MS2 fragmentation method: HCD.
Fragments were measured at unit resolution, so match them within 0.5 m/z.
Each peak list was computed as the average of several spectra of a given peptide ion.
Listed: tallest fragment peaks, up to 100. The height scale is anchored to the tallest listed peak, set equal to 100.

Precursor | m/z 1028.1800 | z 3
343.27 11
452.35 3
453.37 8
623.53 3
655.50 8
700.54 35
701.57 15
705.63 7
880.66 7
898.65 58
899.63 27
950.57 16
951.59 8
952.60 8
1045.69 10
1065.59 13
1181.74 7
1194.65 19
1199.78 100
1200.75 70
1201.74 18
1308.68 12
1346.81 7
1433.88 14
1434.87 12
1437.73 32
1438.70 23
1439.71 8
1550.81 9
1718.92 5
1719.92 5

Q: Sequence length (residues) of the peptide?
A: 27 residues long.

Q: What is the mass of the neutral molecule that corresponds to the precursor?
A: First m/z − 1.00728, then × 3: 3081.518 Da.

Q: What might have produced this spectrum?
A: DNLLEHVEDENELVSFPGFPTPLELTK (99%)

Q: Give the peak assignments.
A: 700.54 = y6, 898.65 = y8 +PT, 1045.69 = y9 +F, 1199.78 = y11 +PG, 1346.81 = y12 +F, 1433.88 = y13 +S, 343.27 = b3 +DNL, 950.57 = b8, 1065.59 = b9 +D, 1194.65 = b10 +E, 1308.68 = b11 +N, 1437.73 = b12 +E, 1550.81 = b13 +L, 880.66 = y8-H2O, 1718.92 = b15-H2O, 701.57 = y6 M+1, 899.63 = y8 M+1, 951.59 = b8 M+1, 1200.75 = y11 M+1, 1434.87 = y13 M+1, 1438.70 = b12 M+1

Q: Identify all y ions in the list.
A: y6, y8, y9, y11, y12 and y13.

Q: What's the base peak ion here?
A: The annotation at m/z 1199.78 is y11, which stands for the last 11 residues (PGFPTPLELTK), charge 1+.